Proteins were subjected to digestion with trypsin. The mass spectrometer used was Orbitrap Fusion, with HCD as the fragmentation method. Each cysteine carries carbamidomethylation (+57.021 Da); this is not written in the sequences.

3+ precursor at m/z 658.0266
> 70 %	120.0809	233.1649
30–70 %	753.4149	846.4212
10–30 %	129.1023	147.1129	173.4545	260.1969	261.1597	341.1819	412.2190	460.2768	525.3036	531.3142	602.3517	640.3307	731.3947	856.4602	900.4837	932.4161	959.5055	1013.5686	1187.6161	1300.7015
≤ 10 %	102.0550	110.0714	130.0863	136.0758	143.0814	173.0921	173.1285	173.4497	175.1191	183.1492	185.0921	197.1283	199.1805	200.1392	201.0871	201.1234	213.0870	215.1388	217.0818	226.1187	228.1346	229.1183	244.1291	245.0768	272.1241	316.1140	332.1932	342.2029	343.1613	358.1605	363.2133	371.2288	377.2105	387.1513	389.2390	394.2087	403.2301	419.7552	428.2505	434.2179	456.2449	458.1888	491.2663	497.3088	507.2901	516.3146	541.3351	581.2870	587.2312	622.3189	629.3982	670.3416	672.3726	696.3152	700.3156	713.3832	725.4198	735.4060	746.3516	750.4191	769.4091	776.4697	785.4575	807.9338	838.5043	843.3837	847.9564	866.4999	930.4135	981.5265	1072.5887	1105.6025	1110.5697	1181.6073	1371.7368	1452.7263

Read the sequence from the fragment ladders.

The precursor ion (m/z 658.0266, charge 3+) has a neutral mass of 1971.058 Da.

The y series is read from the C-terminus and starts from water plus a proton (19.018):
y1 147.1129: +128.0951 = K
y2 260.1969: +113.0840 = L/I
y3 389.2390: +129.0421 = E
y4 460.2768: +71.0378 = A
y5 531.3142: +71.0374 = A
y6 602.3517: +71.0375 = A
y7 731.3947: +129.0430 = E
y8 846.4212: +115.0265 = D
y9 959.5055: +113.0843 = L/I
y10 1072.5887: +113.0832 = L/I
y11 1187.6161: +115.0274 = D
y12 1300.7015: +113.0854 = L/I
y13 1371.7368: +71.0353 = A
From the last y ion to the whole peptide (MH+): 600.33 = a gap (residues unknown)

With a proton (1.007) as the starting point, the b ladder from the N-terminus reads:
b2 261.1597: +260.1524 = a gap that may be F + L/I (this step gives no order)
b ion 672.3726: +411.2129 = a gap (residues unknown)
b ion 785.4575: +113.0849 = L/I
b ion 900.4837: +115.0262 = D
b ion 1013.5686: +113.0849 = L/I

The complement of y 1371.7368 lies 340.18 from b 261.1597: a gap (residues unknown)

Partial sequence: [gap 260.1524][gap 340.18]ALDLLDEAAAELK. Each L may be isoleucine.

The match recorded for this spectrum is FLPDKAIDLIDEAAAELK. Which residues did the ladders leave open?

The gap of 260.1524 is FL, calculated 260.152.
The gap of 340.18 is PDK, calculated 340.175.
Whole peptide: calculated 1971.056 Da, measured 1971.058.

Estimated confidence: confident, 99%
Ions assigned: 147.11 is y1+, 260.20 is y2+, 389.24 is y3+, 460.28 is y4+, 531.31 is y5+, 602.35 is y6+, 731.39 is y7+, 846.42 is y8+, 959.51 is y9+, 1072.59 is y10+, 1187.62 is y11+, 1300.70 is y12+, 1371.74 is y13+, 750.42 is y14++, 807.93 is y15++, 856.46 is y16++, 261.16 is b2+, 672.37 is b6+, 785.46 is b7+, 900.48 is b8+, 1013.57 is b9+, 507.29 is b9++, 129.10 is y1-H2O+, 130.09 is y1-NH3+, 371.23 is y3-H2O+, 713.38 is y7-H2O+, 233.16 is a2+, 143.08 is internal AA, 173.09 is internal EA-CO, 185.09 is internal PD-CO, 200.14 is internal KA, 201.09 is internal EA, 201.12 is internal ID-CO, 213.09 is internal PD, 217.08 is internal DE-CO, 229.12 is internal ID, 244.13 is internal DK, 245.08 is internal DE, 272.12 is internal EAA, 316.11 is internal DEA, 341.18 is internal PDK, 342.20 is internal IDL, 343.16 is internal EAAA, 358.16 is internal IDE, 387.15 is internal DEAA, 412.22 is internal PDKA, 428.25 is internal DKAI, 525.30 is internal PDKAI, 640.33 is internal PDKAID, 102.06 is imm(E), 120.08 is imm(F)